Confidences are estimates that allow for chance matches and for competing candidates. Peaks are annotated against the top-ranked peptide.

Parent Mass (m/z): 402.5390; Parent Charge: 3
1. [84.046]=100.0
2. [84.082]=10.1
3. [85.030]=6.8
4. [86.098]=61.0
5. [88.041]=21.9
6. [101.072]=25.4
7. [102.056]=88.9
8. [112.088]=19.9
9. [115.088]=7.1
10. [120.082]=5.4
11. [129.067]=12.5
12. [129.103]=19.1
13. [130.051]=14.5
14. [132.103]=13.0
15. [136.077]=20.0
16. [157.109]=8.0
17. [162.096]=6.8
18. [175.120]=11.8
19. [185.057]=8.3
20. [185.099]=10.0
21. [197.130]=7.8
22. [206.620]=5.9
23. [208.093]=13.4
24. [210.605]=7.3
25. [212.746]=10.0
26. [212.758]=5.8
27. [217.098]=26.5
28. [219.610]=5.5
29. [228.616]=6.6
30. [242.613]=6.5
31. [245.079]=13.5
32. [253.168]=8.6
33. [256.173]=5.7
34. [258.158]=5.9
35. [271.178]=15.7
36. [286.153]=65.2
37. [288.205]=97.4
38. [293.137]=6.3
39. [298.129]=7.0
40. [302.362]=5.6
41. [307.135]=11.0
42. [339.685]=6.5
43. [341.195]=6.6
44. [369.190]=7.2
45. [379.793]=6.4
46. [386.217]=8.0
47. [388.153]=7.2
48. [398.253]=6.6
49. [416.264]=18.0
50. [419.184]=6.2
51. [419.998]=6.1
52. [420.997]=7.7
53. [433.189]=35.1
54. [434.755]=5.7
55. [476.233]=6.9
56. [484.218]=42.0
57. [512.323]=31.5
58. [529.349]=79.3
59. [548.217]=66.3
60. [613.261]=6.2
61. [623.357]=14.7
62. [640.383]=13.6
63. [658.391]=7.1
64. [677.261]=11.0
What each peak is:
- y1, 132.103
- y6, 658.391
- b2, 286.153
- b3, 433.189
- b3(2+), 217.098
- b4, 548.217
- y6-18, 640.383
- b3-64, 369.190
- b3-18(2+), 208.093
- b4-64, 484.218
- a2, 258.158
- imm E-18, 84.046
- imm L/I, 86.098
- imm D, 88.041
- imm E, 102.056
- imm R-17, 112.088
Hits:
1) REM(ox)DTARTPL - fairly confident
Elemental formula: C48H84N16O18S
Explained intensity: 48%
Species: Homo sapiens
Measured neutral mass: 1204.595 Da
Order not fixed by the main ion series: R1-E2, T5-P9

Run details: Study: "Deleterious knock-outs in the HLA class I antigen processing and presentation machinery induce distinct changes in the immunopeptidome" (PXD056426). The sample was obtained from Homo sapiens. Sample conditions: strain: HAP1; material: cultured cells; extract: HLA class I immunopeptides (W6/32 immunoprecipitation). Note that the peptides were measured with no protease digestion. Fragmentation was carried out by HCD, with Q Exactive HF as the instrument.